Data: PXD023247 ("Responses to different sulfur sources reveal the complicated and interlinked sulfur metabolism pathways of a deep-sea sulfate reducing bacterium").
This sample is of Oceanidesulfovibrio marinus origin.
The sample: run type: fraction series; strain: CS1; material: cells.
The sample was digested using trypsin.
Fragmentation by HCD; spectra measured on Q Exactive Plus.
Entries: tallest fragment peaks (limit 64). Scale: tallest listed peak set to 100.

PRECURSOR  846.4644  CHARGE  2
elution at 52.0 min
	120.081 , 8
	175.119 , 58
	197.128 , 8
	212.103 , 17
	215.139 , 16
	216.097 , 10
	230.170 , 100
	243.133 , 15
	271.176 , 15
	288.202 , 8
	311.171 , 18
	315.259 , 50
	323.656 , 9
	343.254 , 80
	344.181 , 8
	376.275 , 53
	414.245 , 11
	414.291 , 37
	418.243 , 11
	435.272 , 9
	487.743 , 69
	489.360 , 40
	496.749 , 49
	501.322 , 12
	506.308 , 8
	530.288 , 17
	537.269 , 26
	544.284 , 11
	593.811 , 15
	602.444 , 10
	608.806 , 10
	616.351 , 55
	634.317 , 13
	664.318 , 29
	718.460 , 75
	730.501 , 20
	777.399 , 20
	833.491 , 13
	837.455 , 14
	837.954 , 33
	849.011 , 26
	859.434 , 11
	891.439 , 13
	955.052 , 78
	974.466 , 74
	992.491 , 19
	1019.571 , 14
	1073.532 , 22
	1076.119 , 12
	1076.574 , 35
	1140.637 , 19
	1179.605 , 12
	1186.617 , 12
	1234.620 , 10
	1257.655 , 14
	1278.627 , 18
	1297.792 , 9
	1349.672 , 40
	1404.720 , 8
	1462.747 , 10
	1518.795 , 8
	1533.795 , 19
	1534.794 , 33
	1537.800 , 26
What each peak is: 175.119: y(1)+ +R; 288.202: y(2)+ +L; 435.272: y(3)+ +F; 506.308: y(4)+ +A; 718.460: y(6)+ +VL; 833.491: y(7)+ +D; 1076.574: y(9)+ +NE; 1278.627: y(11)+ +SD; 1349.672: y(12)+ +A; 343.254: b(1)+ +[TMT6plex]-I; 414.291: b(2)+ +A; 501.322: b(3)+ +S; 616.351: b(4)+ +D; 859.434: b(6)+ +NE; 974.466: b(7)+ +D; 1073.532: b(8)+ +V; 1186.617: b(9)+ +L; 1257.655: b(10)+ +A; 1404.720: b(11)+ +F; 271.176: y(2)-NH3+; 418.243: y(3)-NH3+; 315.259: a(1)+; 837.455: p-H2O++; 837.954: p-NH3++; 120.081: imm. F; 230.170: tag ion
Proposed sequence: [TMT6plex]-IASDNEDVLAFLR
Estimated probability: 99%
PTMs: a TMT 6/10/11-plex tag on the N-terminus
Formula: C72[13C]4H123N18[15N]O24
Monoisotopic mass: 1690.9093 Da
Mass error: +2.9 ppm
Cleavages seen: 11 of 12
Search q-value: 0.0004
Taxon: Oceanidesulfovibrio marinus
Neutral mass: 1690.914 Da